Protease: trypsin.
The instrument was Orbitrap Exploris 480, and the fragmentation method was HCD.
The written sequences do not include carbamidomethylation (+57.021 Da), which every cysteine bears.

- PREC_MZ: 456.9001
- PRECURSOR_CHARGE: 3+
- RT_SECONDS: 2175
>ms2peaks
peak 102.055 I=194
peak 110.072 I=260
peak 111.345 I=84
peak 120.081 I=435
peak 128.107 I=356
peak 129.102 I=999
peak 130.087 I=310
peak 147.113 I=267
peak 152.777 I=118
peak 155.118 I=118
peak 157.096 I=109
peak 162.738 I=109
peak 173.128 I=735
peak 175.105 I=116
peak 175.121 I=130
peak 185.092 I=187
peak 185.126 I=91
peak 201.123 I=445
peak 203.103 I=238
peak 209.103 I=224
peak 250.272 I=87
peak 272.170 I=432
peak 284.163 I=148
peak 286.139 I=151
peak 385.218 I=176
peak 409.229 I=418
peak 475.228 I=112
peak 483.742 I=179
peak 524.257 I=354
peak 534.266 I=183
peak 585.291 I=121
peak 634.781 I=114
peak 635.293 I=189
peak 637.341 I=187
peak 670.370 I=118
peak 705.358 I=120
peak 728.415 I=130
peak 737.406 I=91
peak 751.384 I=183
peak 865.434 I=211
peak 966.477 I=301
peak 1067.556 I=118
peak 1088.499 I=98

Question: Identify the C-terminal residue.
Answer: R = arginine.

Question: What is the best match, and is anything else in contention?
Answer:
  VTTTTNNLDHPR (high, 99%)

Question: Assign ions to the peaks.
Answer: 175.12 is y1 | 272.17 is y2 | 409.23 is y3 | 524.26 is y4 | 637.34 is y5 | 751.38 is y6 | 865.43 is y7 | 966.48 is y8 | 483.74 is y8^2 | 534.27 is y9^2 | 201.12 is b2 | 475.23 is y8-NH3^2 | 284.16 is b3-H2O | 173.13 is a2 | 185.09 is internal TT-H2O | 203.10 is internal TT | 110.07 is Imm-H

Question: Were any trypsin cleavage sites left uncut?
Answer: No missed cleavages.

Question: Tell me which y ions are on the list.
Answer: y1, y2, y3, y4, y5, y6, y7, y8 and y9.